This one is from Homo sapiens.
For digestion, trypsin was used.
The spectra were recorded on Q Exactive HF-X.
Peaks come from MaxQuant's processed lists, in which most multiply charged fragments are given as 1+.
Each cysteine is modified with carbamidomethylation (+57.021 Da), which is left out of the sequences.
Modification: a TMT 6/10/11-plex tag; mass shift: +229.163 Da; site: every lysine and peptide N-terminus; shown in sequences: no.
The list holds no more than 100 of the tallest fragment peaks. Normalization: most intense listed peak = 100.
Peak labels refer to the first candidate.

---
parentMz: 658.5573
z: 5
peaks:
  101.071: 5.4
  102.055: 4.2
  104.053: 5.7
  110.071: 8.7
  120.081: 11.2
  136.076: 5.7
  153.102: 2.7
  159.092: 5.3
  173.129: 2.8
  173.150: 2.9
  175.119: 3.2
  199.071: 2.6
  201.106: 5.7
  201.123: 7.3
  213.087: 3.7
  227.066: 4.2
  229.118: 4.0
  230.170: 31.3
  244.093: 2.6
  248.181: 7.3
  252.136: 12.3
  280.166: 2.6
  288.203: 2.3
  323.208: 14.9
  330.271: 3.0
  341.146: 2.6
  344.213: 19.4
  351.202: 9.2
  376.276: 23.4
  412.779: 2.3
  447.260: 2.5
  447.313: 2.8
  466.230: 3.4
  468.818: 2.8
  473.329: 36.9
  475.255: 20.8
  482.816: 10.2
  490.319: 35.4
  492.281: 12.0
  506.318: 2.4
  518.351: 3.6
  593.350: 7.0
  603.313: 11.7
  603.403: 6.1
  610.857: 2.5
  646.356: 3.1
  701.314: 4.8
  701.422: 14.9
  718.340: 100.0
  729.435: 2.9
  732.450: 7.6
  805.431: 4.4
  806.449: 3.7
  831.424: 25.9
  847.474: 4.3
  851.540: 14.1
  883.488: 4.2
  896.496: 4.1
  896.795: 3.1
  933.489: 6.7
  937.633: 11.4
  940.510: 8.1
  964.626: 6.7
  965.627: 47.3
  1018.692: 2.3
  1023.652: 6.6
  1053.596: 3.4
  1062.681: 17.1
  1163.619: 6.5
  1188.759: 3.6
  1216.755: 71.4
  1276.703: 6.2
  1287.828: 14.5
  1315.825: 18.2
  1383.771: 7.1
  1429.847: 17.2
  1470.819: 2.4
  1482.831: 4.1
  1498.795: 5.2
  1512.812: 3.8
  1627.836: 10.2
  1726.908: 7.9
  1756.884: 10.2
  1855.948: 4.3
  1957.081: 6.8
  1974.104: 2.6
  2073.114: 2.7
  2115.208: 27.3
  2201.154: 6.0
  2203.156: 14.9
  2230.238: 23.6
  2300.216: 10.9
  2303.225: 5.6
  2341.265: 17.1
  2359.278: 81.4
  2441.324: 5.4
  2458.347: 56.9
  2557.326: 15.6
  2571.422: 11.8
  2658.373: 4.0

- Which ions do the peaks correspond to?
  [(101.071, "Imm-Q"), (102.055, "Imm-E"), (104.053, "Imm-M"), (120.081, "Imm-F"), (136.076, "Imm-Y"), (201.123, "internal DL-CO"), (229.118, "internal DL"), (230.170, "tag ion"), (244.093, "internal QD"), (344.213, "b1+"), (376.276, "y1+"), (447.260, "a2+"), (475.255, "b2+"), (490.319, "y2+"), (603.313, "b3+"), (603.403, "y3+"), (701.314, "b4-NH3+"), (718.340, "b4+"), (732.450, "y4+"), (831.424, "b5+"), (847.474, "y5+"), (2115.208, "y11+"), (2230.238, "y12+"), (2341.265, "y13-H2O+"), (2359.278, "y13+"), (2441.324, "y14-NH3+"), (2458.347, "y14+"), (2557.326, "b15+"), (2571.422, "y15+")]

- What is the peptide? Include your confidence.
  NMQDLVEDFKNKYEDEINK (firm)

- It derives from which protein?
  Keratin, type II cytoskeletal 5 (KRT5, P13647), residues 246 to 264.